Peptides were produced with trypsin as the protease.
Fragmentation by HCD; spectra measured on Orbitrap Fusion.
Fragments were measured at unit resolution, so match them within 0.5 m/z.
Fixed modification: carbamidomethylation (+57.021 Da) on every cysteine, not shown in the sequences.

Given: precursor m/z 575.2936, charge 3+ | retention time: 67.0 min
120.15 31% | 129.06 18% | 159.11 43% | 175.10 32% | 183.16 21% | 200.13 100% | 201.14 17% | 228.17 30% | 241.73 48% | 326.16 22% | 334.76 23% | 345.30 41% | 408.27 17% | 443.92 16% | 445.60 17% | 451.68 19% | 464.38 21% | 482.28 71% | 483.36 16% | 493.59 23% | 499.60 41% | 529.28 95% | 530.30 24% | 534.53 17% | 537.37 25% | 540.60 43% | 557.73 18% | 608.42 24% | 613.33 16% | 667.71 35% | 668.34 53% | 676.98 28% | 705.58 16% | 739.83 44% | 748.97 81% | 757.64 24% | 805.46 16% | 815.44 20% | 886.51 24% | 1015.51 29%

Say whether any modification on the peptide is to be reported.
None.

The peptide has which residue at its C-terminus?
Arginine [R].

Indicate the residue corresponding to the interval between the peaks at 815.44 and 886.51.
They sit 71.07 apart, and that matches alanine (A) (residue mass 71.04).

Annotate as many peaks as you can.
{"175.10": "y1 +R", "345.30": "y3 +AV", "482.28": "y4 +H", "241.73": "y4^2", "668.34": "y5 +W", "334.76": "y5^2", "815.44": "y6 +F", "408.27": "y6^2", "886.51": "y7 +A", "443.92": "y7^2", "1015.51": "y8 +E", "557.73": "y9^2 +V", "608.42": "y10^2 +T", "676.98": "y11^2 +H", "451.68": "y11^3", "705.58": "y12^2 +G", "748.97": "y13^2 +S", "499.60": "y13^3", "805.46": "y14^2 +L", "537.37": "y14^3", "228.17": "b2 +NL", "200.13": "a2", "120.15": "imm. F", "159.11": "imm. W", "483.36": "y4 isotope"}

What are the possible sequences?
* NLSGHTVEAFWHAVR (prob. 99%)

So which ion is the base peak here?
Ion: a2. m/z: 200.13. Corresponds to the first 2 residues (NL), charge 1+, minus CO.

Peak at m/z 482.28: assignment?
Peak m/z 482.28 -> y4: the last 4 residues (HAVR), charge 1+.

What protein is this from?
Methionine synthase (HKX05_07865, A0A7Y7QSL2, Sphingomonas sanguinis), residues 218 to 232; the same sequence is also encoded elsewhere (other genes: 5).

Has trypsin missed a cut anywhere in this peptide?
No.